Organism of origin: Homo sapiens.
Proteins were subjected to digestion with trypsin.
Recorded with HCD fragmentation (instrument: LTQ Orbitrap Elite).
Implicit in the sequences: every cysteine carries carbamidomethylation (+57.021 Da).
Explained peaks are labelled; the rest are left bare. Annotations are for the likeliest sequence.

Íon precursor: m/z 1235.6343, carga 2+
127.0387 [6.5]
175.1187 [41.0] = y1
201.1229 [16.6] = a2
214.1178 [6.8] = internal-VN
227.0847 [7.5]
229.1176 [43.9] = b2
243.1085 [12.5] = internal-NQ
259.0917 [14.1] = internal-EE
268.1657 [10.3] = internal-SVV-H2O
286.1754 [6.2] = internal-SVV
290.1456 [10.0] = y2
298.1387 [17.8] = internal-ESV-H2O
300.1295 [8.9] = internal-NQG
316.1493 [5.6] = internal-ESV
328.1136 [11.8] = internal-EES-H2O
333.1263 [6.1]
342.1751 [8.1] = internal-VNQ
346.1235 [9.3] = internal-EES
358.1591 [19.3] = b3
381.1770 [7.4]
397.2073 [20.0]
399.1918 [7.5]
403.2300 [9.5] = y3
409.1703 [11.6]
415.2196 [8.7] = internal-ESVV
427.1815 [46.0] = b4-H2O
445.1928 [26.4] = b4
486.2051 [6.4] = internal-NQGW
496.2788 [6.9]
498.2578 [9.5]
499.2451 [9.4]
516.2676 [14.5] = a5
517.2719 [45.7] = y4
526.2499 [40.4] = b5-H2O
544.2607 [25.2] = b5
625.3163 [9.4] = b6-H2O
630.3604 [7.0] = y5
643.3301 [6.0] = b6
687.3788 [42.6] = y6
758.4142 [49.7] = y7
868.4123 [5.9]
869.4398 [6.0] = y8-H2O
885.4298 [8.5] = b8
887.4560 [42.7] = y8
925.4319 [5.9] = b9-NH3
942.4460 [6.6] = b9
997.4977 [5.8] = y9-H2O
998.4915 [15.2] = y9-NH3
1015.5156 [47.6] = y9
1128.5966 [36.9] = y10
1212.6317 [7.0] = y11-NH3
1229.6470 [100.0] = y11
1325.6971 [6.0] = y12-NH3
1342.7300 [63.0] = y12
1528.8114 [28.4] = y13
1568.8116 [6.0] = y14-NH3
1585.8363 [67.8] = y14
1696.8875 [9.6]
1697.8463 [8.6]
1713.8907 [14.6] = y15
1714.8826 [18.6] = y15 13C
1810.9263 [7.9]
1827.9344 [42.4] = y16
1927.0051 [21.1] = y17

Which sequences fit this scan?
VEESVVNQGWITLQEAGINLDR (99%)

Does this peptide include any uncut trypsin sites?
Zero.